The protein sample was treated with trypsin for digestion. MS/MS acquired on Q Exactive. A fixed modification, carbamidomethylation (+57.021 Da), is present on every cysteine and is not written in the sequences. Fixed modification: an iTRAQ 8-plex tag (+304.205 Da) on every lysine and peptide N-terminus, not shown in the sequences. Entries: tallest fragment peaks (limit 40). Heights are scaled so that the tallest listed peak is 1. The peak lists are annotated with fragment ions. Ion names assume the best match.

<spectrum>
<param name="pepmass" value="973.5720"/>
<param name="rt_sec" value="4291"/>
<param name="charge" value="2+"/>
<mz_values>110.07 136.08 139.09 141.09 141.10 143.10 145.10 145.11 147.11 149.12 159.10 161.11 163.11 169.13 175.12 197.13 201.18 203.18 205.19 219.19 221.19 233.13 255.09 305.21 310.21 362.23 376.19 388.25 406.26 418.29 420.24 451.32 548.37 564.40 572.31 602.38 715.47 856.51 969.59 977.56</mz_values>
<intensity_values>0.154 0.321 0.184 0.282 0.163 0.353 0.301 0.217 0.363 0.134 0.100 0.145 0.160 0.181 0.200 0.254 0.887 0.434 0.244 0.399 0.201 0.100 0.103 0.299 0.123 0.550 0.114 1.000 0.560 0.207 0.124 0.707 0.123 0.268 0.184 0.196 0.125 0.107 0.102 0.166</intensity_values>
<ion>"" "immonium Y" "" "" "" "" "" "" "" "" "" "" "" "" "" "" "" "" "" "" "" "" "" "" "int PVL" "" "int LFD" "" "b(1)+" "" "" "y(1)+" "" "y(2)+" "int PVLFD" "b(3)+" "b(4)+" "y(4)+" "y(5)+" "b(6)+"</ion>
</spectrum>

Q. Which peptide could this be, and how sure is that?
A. TPVLFDIYEIK (firm, 99%)

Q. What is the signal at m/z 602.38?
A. m/z 602.38, ion b(3)+, the first 3 residues (TPV), charge 1+.